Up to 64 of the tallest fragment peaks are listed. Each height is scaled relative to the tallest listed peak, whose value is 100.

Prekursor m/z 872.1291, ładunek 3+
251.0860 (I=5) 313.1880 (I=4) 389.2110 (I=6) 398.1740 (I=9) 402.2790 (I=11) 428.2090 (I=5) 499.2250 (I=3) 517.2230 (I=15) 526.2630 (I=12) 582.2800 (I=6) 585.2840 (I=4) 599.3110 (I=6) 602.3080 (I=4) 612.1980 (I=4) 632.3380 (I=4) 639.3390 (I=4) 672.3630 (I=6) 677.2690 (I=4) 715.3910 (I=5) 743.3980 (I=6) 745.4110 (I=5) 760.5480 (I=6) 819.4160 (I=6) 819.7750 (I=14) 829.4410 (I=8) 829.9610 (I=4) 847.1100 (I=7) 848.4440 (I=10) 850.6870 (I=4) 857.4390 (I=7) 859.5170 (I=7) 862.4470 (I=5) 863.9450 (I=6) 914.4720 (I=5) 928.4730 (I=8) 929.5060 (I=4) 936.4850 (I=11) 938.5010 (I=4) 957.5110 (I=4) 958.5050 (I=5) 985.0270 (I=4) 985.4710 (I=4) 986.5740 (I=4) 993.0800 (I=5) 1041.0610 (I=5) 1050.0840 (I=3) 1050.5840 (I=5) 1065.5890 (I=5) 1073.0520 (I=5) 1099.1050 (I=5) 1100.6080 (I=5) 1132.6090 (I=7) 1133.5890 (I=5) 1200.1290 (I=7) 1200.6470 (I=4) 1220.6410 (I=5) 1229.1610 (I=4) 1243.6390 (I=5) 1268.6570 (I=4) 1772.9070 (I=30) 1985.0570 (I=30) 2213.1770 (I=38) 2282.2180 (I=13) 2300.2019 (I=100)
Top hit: ASGVSDILVDQSVDKNQLIDDVRK [99%]
Modified residues: none | Precursor mass error: +1.7 ppm | Explained intensity: 56% | Cleavages seen: 15 of 23 | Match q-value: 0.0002 | Neutral mass: 2613.365 Da | Residues the ladder does not order: S2-G3, Q11-V13, D14-K15, Q17-L18, V22-K24
Identified fragments: y3 402.28; b6 517.22; y5 632.34; y11^2 672.36; a8 715.39; b8 743.40; y6 745.41; y14^2 829.44; y23^3 848.44; y16^2 936.49; y8 986.57; y18-NH3^2 1041.06; y9 1100.61; y21^2 1200.13; y15 1772.91; y17 1985.06; y19 2213.18; y20-H2O 2282.22; y20 2300.20

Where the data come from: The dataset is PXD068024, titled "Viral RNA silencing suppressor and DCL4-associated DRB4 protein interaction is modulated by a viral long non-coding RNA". Source organism: Nicotiana benthamiana. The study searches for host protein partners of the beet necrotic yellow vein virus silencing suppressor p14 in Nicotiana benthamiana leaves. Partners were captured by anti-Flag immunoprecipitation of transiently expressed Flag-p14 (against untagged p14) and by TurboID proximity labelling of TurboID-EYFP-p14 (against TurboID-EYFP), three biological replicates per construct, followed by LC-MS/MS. Sample conditions: material: leaf; treatment: TurboID-EYFP-p14 (bait); extract: streptavidin enrichment of biotinylated proteins; dose: 200 µM biotin; time: 40 h post-infiltration plus 6 h biotin; method: timsTOF Pro 2, DDA. The peptides come from proteins digested with trypsin.